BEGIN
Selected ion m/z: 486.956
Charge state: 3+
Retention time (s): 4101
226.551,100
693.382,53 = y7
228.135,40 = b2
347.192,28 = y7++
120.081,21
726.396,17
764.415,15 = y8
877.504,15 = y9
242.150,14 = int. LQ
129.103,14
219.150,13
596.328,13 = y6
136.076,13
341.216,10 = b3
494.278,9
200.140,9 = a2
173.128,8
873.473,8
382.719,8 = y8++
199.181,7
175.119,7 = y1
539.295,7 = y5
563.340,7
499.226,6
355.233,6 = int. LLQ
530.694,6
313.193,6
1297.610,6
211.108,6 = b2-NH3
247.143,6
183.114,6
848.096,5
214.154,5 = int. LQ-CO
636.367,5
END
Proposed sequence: LNLLQLAPGGHLGR
Match confidence: 0.99
Calculated mass: 1457.8467 Da
Intensity explained: 47%
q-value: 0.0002
Observed mass: 1457.846 Da
Order not fixed by the main ion series: L1-N2, L4-Q5, G10-G13

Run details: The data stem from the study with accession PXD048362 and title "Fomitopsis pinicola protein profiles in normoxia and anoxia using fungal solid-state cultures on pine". Organism of origin: Fomitopsis pinicola. Peptides were produced with trypsin as the protease. Data were collected on Orbitrap Exploris 480.